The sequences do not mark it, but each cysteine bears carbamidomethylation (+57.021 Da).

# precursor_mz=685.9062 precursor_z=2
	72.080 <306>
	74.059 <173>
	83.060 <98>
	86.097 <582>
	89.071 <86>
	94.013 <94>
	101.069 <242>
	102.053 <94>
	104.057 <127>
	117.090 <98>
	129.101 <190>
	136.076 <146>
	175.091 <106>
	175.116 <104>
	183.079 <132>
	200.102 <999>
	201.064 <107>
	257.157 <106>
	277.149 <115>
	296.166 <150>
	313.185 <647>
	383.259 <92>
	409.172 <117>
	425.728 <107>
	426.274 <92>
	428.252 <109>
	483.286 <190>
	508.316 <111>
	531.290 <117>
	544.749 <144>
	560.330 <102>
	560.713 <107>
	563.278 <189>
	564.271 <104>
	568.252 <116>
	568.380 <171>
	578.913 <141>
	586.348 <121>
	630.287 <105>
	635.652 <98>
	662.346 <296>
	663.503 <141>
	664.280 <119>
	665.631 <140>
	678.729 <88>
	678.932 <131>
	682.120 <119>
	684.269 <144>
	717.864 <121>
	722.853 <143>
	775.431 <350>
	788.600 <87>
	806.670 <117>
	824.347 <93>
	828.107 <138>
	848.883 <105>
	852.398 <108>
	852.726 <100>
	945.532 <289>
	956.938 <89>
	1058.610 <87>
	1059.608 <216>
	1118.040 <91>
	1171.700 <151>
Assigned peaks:
72.080	imm V
86.097	imm L/I
101.069	imm Q
175.116	y(1)
183.079	b(2)-NH3
200.102	b(2)
296.166	b(3)-NH3
313.185	b(3)
426.274	b(4)
483.286	b(5)
563.278	y(5)
586.348	y(11)++
662.346	y(6)
775.431	y(7)
945.532	y(9)
1058.610	y(10)
1171.700	y(11)
Hits:
  AQLLGLIVDSVSR 0.99
Modifications: none
Chemical formula: C60H107N17O19
Monoisotopic mass: 1369.7929 Da
Mass error: +3.6 ppm
Matched intensity: 47%
Cleavages seen: 8 of 12
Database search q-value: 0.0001
From protein: ABC transport system regulatory protein (phoU, I3R758)
Neutral mass: 1369.798 Da

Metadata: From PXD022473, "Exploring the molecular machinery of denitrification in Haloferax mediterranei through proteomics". Material from Haloferax mediterranei ATCC 33500 was analysed. The sample: strain: R-4 (ATCC 33500); material: membrane fraction (detergent micelles); genotype: wild type; treatment: anaerobic with 50 mM nitrate (denitrifying); time: 6 days anaerobic incubation; medium: 20% salt water with 0.5% yeast extract; extract: Triton X-100 solubilised membrane proteins; method: reversed-phase peptide LC, positive ESI QTOF, Auto MS/MS. Proteolysis: trypsin. The technique used to fragment the peptides was CID.